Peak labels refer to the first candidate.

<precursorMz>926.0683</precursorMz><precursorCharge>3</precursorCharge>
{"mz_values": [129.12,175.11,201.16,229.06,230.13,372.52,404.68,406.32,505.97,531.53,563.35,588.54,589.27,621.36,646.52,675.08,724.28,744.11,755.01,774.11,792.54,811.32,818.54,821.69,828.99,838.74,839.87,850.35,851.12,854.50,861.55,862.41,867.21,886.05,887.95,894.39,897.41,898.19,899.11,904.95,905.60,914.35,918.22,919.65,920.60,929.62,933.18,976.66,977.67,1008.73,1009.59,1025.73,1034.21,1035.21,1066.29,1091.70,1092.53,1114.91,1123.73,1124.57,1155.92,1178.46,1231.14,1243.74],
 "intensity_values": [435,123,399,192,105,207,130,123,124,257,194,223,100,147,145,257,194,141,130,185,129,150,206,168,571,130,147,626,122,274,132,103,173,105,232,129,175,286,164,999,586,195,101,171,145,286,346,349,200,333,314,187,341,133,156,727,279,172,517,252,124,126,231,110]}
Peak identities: 175.11 [y1]; 201.16 [a2]; 229.06 [b2]; 404.68 [y7++]; 505.97 [y9++]; 563.35 [y10++]; 850.35 [y16++ or y25+++]; 886.05 [y17++]; 887.95 [y26+++]; 929.62 [y18++]; 1008.73 [y20++]; 1066.29 [y21++]; 1123.73 [y22++]; 1178.46 [b12 or b24++]; 1231.14 [y24++]
Peptide call: DISSKDDSASATTAADDDSDRSGSVM[Oxidation]R
P(correct): 0.99
Mods: oxidation on M26
Elemental formula: C105H174N34O52S
Calculated mass: 2775.1737 Da
Mass error: +3.4 ppm
Intensity explained: 25%
Bonds covered: 12 of 26
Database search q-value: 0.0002
Protein: Uncharacterized protein (TGME49_227000, S8F125)
Position in protein: 863-889
Organism: Toxoplasma gondii
Observed mass: 2775.183 Da

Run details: The sample is from Toxoplasma gondii. Proteolysis: trypsin. Tandem mass spectra were obtained on Orbitrap Eclipse. MS2 resolution: low (0.5 m/z tolerance).